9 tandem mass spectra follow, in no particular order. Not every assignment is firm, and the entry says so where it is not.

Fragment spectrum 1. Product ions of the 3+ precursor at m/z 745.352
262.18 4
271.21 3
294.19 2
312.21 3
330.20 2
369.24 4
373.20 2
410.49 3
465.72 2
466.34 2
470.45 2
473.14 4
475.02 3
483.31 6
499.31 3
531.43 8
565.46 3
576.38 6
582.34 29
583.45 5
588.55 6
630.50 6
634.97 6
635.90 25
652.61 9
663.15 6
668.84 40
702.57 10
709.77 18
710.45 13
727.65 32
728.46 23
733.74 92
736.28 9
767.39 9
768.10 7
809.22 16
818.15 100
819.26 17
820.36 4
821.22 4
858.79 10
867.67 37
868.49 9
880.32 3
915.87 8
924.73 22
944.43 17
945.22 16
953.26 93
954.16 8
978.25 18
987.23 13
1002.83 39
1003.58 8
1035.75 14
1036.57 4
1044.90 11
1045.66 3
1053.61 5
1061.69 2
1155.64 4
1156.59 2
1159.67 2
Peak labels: 262.18 -> y2, 312.21 -> b3-H2O, 330.20 -> b3, 369.24 -> b4-H2O, 483.31 -> b5-H2O, 531.43 -> y9^2+, 576.38 -> y5, 582.34 -> b6-H2O, 583.45 -> b6-H2O isotope, 635.90 -> y17^3+, 668.84 -> y18^3+, 702.57 -> y19^3+, 709.77 -> y12^2+, 767.39 -> y13^2+, 809.22 -> y14-H2O^2+ or y14-NH3^2+, 818.15 -> y14^2+, 867.67 -> y15^2+, 924.73 -> y16^2+, 944.43 -> y17-NH3^2+ or y17-H2O^2+, 953.26 -> y17^2+, 978.25 -> b18-H2O^2+, 987.23 -> b18^2+, 1002.83 -> y18^2+, 1035.75 -> b19-H2O^2+
Candidate: ETVGNVTDNKN[+0.9840]LENEGKEDK, moderate, 65%; else ETVGNVTDN[+0.9840]KNLENEGKEDK, very low, 20%; else ETVGNVTDNKNLEN[+0.9840]EGKEDK, very low, 10%
Localization is not certain.
From protein: UPF0337 protein SAV0840 (SAV0840, Q99VG5)
Protein's organism: Staphylococcus aureus

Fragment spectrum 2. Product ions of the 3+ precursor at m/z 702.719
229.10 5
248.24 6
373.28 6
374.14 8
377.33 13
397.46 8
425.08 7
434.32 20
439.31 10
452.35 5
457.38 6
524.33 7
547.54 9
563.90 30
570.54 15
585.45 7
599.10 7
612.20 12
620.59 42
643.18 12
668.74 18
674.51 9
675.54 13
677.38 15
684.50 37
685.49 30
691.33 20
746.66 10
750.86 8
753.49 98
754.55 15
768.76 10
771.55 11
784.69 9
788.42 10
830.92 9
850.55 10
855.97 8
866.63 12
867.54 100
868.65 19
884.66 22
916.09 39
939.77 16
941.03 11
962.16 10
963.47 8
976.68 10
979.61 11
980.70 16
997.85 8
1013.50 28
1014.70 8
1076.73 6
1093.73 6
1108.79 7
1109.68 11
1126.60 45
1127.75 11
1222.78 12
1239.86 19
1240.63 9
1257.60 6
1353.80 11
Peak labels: 229.10 -> b2, 397.46 -> y3, 434.32 -> y8^2+, 439.31 -> b4-H2O, 457.38 -> b4, 547.54 -> y10^2+, 563.90 -> b10^2+, 570.54 -> b5, 585.45 -> y5, 612.20 -> y11^2+, 620.59 -> b11^2+, 668.74 -> y12^2+ or b12-H2O^2+, 677.38 -> b12^2+, 753.49 -> y7, 754.55 -> y7 isotope, 771.55 -> b7, 850.55 -> y8-NH3, 866.63 -> b8-H2O, 867.54 -> y8, 868.65 -> y8 isotope, 884.66 -> b8, 939.77 -> y17^2+, 976.68 -> b18^2+, 980.70 -> y9, 1013.50 -> b9, 1076.73 -> y10-NH3, 1093.73 -> y10, 1108.79 -> b10-H2O, 1126.60 -> b10, 1127.75 -> b10 isotope, 1222.78 -> y11, 1239.86 -> b11, 1353.80 -> b12
Candidate: LDLDISNIELINPATSELK[+8.0142], very high, 99%
Monoisotopic mass: 2105.1347 Da
From protein: Phosphate acetyltransferase (pta, P65862)
Protein's organism: Staphylococcus aureus

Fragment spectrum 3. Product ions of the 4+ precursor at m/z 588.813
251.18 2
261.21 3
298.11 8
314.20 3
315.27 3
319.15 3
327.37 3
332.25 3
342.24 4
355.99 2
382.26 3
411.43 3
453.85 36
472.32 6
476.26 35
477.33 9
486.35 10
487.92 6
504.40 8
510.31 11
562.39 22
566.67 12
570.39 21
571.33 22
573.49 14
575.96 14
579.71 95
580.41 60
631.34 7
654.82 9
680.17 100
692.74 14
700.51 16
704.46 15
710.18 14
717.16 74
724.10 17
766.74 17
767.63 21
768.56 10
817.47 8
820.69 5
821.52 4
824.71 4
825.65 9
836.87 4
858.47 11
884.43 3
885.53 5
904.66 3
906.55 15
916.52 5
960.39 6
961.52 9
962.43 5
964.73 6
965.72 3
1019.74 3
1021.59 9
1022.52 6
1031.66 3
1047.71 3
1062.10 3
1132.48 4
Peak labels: 298.11 -> b2-NH3, 315.27 -> b2, 453.85 -> y8^2+, 510.31 -> y9^2+, 680.17 -> y18^3+, 710.18 -> y6, 724.10 -> b12^2+, 820.69 -> y14^2+, 906.55 -> y8, 961.52 -> a8
Candidate: WQGLVEEFK[+8.0142]AHLPVNENTPK[+8.0142], very low, 25%; else other, moderate, 75%

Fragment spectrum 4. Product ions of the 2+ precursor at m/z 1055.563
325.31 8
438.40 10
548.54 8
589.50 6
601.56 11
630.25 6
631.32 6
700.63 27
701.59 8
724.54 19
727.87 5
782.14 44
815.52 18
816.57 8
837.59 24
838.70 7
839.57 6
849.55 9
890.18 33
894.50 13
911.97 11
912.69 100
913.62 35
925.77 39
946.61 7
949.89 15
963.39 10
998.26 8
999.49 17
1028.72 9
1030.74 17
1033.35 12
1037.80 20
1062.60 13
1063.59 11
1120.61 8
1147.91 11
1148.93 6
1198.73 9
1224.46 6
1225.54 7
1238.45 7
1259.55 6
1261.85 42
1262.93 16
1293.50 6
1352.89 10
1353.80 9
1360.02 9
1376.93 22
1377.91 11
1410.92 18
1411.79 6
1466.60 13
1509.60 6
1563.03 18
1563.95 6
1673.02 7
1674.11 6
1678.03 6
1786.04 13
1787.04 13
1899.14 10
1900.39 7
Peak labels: 325.31 -> y3, 438.40 -> y4, 548.54 -> b5, 601.56 -> y5, 700.63 -> y6, 701.59 -> y6 isotope, 782.14 -> y13^2+, 815.52 -> y7, 816.57 -> y7 isotope, 849.55 -> b7, 890.18 -> y15^2+, 912.69 -> y8, 913.62 -> y8 isotope, 925.77 -> y16^2+, 946.61 -> b8-NH3, 999.49 -> y17^2+, 1030.74 -> y9-H2O, 1062.60 -> b9, 1063.59 -> b9 isotope, 1147.91 -> y10, 1148.93 -> y10 isotope, 1198.73 -> b10, 1261.85 -> y11, 1262.93 -> y11 isotope, 1376.93 -> y12, 1377.91 -> y12 isotope, 1410.92 -> b12, 1411.79 -> b12 isotope, 1563.03 -> y13, 1563.95 -> y13 isotope, 1673.02 -> b14, 1674.11 -> b14 isotope, 1678.03 -> y14, 1786.04 -> b15, 1787.04 -> b15 isotope, 1899.14 -> b16
Candidate: LFATDWDNVK[+8.0142]PDVYILGK[+8.0142], very high, 99%
Monoisotopic mass: 2109.1117 Da
From protein: Ornithine aminotransferase 2 (rocD2, P60297)
Protein's organism: Staphylococcus aureus

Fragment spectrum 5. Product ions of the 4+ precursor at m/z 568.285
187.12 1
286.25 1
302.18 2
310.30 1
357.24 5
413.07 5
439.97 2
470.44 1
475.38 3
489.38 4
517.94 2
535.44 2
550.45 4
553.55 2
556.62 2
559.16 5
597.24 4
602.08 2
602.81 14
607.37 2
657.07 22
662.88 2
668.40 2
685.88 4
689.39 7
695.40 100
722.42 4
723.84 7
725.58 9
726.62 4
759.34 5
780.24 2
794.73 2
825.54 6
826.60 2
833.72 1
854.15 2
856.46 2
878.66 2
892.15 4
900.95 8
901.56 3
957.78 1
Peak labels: 187.12 -> b2, 302.18 -> b3, 357.24 -> y3, 602.81 -> y16^3+, 657.07 -> y17^3+, 695.40 -> y12^2+, 723.84 -> y13^2+, 725.58 -> b13-H2O^2+, 900.95 -> b16^2+
Candidate: DADYVFLGTK[+8.0142]PHDFDALATR[+10.0083], very high, 99%
Monoisotopic mass: 2269.1134 Da
From protein: Pyrroline-5-carboxylate reductase (proC, Q99TZ0)
Protein's organism: Staphylococcus aureus

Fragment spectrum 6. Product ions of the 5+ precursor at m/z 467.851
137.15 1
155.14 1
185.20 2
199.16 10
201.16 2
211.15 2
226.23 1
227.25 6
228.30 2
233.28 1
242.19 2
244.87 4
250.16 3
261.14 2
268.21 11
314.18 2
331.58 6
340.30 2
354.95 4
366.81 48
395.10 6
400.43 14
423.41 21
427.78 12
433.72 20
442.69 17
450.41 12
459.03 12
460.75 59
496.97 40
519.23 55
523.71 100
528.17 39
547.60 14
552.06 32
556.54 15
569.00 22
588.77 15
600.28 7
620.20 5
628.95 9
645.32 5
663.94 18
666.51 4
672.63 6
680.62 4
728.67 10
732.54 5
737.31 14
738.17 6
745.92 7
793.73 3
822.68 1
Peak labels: 199.16 -> a2, 227.25 -> b2, 268.21 -> b5^2+, 314.18 -> y2, 366.81 -> y6^2+, 423.41 -> y7^2+, 496.97 -> y8^2+, 569.00 -> y10^2+, 600.28 -> b11^2+, 628.95 -> b12^2+, 672.63 -> b13^2+, 732.54 -> y6, 745.92 -> b14^2+
Candidate: IIGHNDK[+8.0142]GELNGSFLPLAHER[+10.0083], very high, 99%
Monoisotopic mass: 2334.2199 Da
From protein: Conserved virulence factor B (cvfB, Q99U93)
Protein's organism: Staphylococcus aureus

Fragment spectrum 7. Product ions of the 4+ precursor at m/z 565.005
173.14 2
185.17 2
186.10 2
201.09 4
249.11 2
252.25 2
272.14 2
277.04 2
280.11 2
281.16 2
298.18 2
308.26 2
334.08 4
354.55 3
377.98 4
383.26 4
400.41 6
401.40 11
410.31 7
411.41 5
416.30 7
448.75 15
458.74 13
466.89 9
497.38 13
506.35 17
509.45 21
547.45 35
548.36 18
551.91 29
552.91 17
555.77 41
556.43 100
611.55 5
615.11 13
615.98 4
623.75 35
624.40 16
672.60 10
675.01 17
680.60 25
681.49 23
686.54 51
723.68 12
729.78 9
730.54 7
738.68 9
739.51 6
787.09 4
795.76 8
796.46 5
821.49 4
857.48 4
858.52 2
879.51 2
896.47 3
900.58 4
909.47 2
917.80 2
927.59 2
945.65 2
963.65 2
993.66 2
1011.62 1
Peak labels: 185.17 -> y1, 201.09 -> b2, 401.40 -> y6^2+, 448.75 -> b8^2+ or y11-H2O^3+, 458.74 -> y7^2+, 497.38 -> b9-H2O^2+, 506.35 -> b9^2+, 509.45 -> y8^2+, 623.75 -> y10^2+, 672.60 -> y11-H2O^2+, 686.54 -> y17^3+, 729.78 -> y12-H2O^2+ or y18^3+, 738.68 -> y12^2+, 795.76 -> y13^2+, 896.47 -> b8
Candidate: AESHLENDDDNTDIHR[+10.0083]AER[+10.0083], very high, 99%
Monoisotopic mass: 2255.9906 Da
From protein: ATP synthase epsilon chain (atpC, A6QIU6)
Protein's organism: Staphylococcus aureus

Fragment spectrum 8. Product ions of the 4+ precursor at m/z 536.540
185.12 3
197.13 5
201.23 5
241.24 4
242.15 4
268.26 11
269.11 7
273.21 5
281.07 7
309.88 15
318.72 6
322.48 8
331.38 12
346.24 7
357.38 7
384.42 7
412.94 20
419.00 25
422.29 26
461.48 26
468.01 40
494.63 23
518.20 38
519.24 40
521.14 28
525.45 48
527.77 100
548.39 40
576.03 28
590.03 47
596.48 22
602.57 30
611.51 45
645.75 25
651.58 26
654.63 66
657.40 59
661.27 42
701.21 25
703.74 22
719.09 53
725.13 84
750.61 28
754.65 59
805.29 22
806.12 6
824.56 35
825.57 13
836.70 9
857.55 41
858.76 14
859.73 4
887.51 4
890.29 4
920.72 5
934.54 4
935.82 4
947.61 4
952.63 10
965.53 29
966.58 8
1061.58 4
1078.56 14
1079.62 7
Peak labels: 268.26 -> b4^2+, 318.72 -> b5^2+, 331.38 -> y6^2+, 346.24 -> y3, 412.94 -> y7^2+, 419.00 -> b7^2+, 422.29 -> b3, 461.48 -> y4, 548.39 -> y5, 590.03 -> y10^2+, 596.48 -> b10^2+, 651.58 -> b11-H2O^2+, 654.63 -> y11^2+, 661.27 -> y6, 719.09 -> y12^2+, 754.65 -> y13^2+, 805.29 -> y14^2+, 824.56 -> y7, 825.57 -> y7 isotope, 934.54 -> y8-H2O, 947.61 -> b8-H2O, 952.63 -> y8, 965.53 -> b8, 966.58 -> b8 isotope, 1061.58 -> b9-NH3, 1078.56 -> b9, 1079.62 -> b9 isotope
Candidate: VQH[+57.0215]LTAEEIIQYISDAKK, low, 40%; else [+57.0215]-VQHLTAEEIIQYISDAKK, very low, 25%; else other, very low, 35%
Localization is not certain.

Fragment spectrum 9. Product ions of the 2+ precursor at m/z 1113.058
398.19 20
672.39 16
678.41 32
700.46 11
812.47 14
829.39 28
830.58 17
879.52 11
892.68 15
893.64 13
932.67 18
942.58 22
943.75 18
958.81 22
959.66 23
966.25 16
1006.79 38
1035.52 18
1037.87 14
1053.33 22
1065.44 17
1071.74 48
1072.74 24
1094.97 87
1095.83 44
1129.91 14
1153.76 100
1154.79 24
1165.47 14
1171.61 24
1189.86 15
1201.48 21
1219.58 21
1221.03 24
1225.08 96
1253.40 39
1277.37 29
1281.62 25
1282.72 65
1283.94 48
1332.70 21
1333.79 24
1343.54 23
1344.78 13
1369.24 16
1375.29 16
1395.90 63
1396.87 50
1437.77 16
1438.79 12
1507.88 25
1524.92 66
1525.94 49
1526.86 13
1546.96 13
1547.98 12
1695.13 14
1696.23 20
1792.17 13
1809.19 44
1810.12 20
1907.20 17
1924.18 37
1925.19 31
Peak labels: 398.19 -> b3-H2O, 672.39 -> a6, 678.41 -> y5, 700.46 -> b6, 812.47 -> b7-NH3, 829.39 -> b7, 830.58 -> b7 isotope, 892.68 -> y7, 942.58 -> b8, 1006.79 -> y8, 1071.74 -> b9, 1072.74 -> b9 isotope, 1153.76 -> y9, 1154.79 -> y9 isotope, 1282.72 -> y10, 1332.70 -> b11, 1395.90 -> y11, 1396.87 -> y11 isotope, 1507.88 -> y12-NH3, 1524.92 -> y12, 1525.94 -> y12 isotope, 1546.96 -> b13, 1547.98 -> b13 isotope, 1695.13 -> y14, 1809.19 -> y15, 1810.12 -> y15 isotope, 1924.18 -> y16, 1925.19 -> y16 isotope
Candidate: HYDNGIELEFNTLYQVLR at M+1, very high, 99%
Monoisotopic mass: 2223.0960 Da
From protein: GTP cyclohydrolase FolE2 (folE2, A6QEL9)
Protein's organism: Staphylococcus aureus

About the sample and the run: The sample analysed here came from Staphylococcus aureus subsp. aureus str. Newman. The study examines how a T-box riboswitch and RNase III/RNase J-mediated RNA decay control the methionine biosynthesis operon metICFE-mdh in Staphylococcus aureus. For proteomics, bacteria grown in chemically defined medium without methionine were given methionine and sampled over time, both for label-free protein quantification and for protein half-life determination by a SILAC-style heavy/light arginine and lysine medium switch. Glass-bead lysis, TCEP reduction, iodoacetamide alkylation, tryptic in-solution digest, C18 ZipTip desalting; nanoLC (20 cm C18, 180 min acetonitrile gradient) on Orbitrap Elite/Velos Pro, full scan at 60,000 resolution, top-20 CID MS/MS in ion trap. The digest was prepared with trypsin. Fragment tolerance: 0.5 m/z.